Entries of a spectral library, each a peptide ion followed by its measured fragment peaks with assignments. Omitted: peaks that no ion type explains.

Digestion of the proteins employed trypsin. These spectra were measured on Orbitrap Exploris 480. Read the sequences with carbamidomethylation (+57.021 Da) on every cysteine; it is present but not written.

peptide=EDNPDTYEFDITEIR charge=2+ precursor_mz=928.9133
136.076	3% (Imm-Y)
175.119	12% (y1)
185.092	4% (internal-PD-CO)
213.087	15% (internal-PD)
217.082	4% (a2)
227.067	9% (b2-H2O)
245.077	11% (b2)
288.203	17% (y2)
296.124	10% (internal-PDT-H2O)
314.135	16% (internal-PDT)
341.109	13% (b3-H2O)
359.120	8% (b3)
417.246	7% (y3)
477.198	4% (internal-PDTY)
518.293	23% (y4)
554.173	5% (b5-NH3)
606.238	7% (internal-PDTYE)
631.377	33% (y5)
654.237	5% (b6-H2O)
655.225	4% (b6-NH3)
746.404	32% (y6)
893.472	71% (y7)
1004.503	13% (y8-H2O)
1022.515	100% (y8)
1167.577	4% (y9-H2O)
1185.579	91% (y9)
1268.619	12% (y10-H2O)
1286.627	70% (y10)
1383.644	10% (y11-H2O)
1401.654	38% (y11)
1480.690	33% (y12-H2O)
1498.706	93% (y12)
Confidence: 99%

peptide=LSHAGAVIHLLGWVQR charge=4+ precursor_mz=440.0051
110.071	75% (Imm-H)
159.092	47% (Imm-W)
173.128	19% (a2)
175.119	32% (y1)
286.152	19% (y2-NH3)
303.178	71% (y2)
402.246	52% (y3)
636.349	32% (b7)
645.346	19% (y5)
749.430	43% (b8)
758.431	21% (y6)
871.515	17% (y7)
886.493	100% (b9)
999.572	40% (b10)
1169.679	28% (b12)
Confidence: 99%

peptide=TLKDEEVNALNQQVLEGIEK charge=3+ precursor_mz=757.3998
129.102	5% (y1-H2O)
147.113	3% (y1)
187.071	2% (internal-EG)
187.144	2% (a2)
215.140	2% (b2)
371.166	4% (internal-NQQ)
446.261	2% (y4)
575.302	2% (y5)
688.387	5% (y6)
716.342	2% (b6)
787.455	4% (y7)
915.518	3% (y8)
929.456	3% (b8)
1000.495	6% (b9)
1026.557	100% (y9-NH3)
1043.576	2% (y9)
1157.624	4% (y10)
Confidence: 99%

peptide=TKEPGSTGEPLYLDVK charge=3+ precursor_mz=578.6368
129.102	13% (y1-H2O)
136.076	4% (Imm-Y)
147.113	6% (y1)
159.076	3% (internal-TG)
183.149	11% (internal-PL-CO)
187.071	4% (internal-GE)
211.144	7% (internal-PL)
230.150	6% (b2)
246.182	19% (y2)
249.160	2% (internal-LY-CO)
277.155	3% (internal-LY)
359.192	8% (b3)
361.208	7% (y3)
374.207	7% (internal-PLY)
392.181	7% (internal-YLD)
474.292	10% (y4)
487.291	2% (internal-PLYL)
505.264	2% (internal-LYLD)
529.225	11% (internal-PGSTGE)
582.286	3% (b6-H2O)
600.299	4% (b6)
602.318	24% (y11-H2O++)
637.355	33% (y5)
683.331	4% (b7-H2O)
701.388	3% (internal-PLYLDV)
740.356	11% (b8-H2O)
750.438	19% (y6)
758.368	12% (b8)
847.492	100% (y7)
869.398	5% (b9-H2O)
887.410	17% (b9)
1033.557	4% (y9)
Confidence: 99%

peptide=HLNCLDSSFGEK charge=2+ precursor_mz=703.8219
110.071	70% (Imm-H)
120.081	14% (Imm-F)
129.102	21% (y1-H2O)
130.086	9% (y1-NH3)
147.113	20% (y1)
223.156	57% (a2)
251.151	53% (b2)
258.145	6% (y2-H2O)
333.177	16% (y3)
347.183	14% (b3-H2O)
480.246	18% (y4)
567.277	10% (y5)
638.309	6% (b5)
654.309	26% (y6)
753.335	15% (b6)
769.337	20% (y7)
882.421	12% (y8)
909.388	9% (b8-H2O)
927.399	9% (b8)
1042.449	26% (y9)
1131.489	9% (b10)
1139.474	13% (y10-NH3)
1156.494	100% (y10)
1260.536	8% (b11)
1269.579	45% (y11)
1406.636	93% (p)
Confidence: 99%